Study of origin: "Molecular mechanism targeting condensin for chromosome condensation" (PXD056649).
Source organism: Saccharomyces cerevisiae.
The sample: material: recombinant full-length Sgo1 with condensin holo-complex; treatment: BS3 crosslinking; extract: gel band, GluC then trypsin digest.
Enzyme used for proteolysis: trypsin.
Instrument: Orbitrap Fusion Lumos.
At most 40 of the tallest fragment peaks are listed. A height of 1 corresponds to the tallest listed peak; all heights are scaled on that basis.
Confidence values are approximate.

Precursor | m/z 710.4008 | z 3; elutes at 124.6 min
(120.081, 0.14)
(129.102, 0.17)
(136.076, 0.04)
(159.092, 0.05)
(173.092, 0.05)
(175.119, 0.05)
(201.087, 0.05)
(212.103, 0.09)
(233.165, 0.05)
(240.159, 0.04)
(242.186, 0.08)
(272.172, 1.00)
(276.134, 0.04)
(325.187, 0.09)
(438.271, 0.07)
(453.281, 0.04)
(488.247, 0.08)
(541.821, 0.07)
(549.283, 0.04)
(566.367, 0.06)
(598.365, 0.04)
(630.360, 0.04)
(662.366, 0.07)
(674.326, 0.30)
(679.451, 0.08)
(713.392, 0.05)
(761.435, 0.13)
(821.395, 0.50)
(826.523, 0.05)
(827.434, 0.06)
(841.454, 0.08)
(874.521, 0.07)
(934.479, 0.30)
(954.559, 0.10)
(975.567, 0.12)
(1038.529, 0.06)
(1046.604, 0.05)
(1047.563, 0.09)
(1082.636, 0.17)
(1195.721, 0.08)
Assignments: y1 +R at 175.119, y2 +P at 272.172, y4 +TD at 488.247, y5 +W at 674.326, y6 +F at 821.395, y7 +L at 934.479, y8 +L at 1047.563, b2 +LK at 242.186, b4 +PN at 453.281, b5 +I at 566.367, b6 +I at 679.451, b7 +F at 826.523, b9 +QQ at 1082.636, b9²⁺ at 541.821, b10 +L at 1195.721, b10²⁺ at 598.365, int. PN at 212.103, int. FQ at 276.134, int. PNI at 325.187, int. PNII at 438.271, Imm-F at 120.081, Imm-W at 159.092
Matches:
- LKPNIIFQQLLFWTDPR, 0.99
Modifications: none
Monoisotopic mass: 2128.1833 Da
Mass error: -1.3 ppm
Explained intensity: 73%
Bond coverage: 12 of 16
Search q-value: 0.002
Precursor neutral mass: 2128.181 Da
Termini: one end was not made by the enzyme
Stretches of unproven order: L1-K2, P3-N4, T14-D15